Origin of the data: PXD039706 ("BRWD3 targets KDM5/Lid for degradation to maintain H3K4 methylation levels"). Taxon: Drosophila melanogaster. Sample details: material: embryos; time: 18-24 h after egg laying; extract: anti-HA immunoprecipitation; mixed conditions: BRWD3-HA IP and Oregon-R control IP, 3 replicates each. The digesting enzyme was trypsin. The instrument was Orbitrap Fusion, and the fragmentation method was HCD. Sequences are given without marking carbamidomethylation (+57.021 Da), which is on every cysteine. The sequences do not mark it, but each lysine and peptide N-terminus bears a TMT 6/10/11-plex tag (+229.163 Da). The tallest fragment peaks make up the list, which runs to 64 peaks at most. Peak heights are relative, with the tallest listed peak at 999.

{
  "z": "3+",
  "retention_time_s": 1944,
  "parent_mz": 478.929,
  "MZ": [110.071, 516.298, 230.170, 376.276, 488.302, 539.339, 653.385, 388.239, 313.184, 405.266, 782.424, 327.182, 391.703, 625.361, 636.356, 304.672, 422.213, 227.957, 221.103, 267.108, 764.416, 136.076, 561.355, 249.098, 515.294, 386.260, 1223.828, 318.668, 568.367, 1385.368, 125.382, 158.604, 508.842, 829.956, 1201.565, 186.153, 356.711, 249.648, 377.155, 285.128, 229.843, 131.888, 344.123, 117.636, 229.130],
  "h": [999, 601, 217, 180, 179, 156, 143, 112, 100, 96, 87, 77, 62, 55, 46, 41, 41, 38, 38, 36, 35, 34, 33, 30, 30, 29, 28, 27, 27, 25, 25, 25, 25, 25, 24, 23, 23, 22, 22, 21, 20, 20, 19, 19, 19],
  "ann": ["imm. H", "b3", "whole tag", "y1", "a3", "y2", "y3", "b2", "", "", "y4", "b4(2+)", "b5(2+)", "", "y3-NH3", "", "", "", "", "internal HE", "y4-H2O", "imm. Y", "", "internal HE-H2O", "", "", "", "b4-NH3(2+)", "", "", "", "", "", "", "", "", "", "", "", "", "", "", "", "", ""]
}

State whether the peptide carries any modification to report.
No.

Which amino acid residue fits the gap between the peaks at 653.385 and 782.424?
Here the gap is 129.039, a match for glutamate (E) with its residue mass of 129.043.

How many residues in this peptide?
A total of 8 residues.

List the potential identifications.
GTQHENYK
How sure: 0.99

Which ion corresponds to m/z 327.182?
What appears at m/z 327.182 is b4(2+), namely the first 4 residues (GTQH), charge 2+.

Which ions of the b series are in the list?
b2, b3, b4 and b5.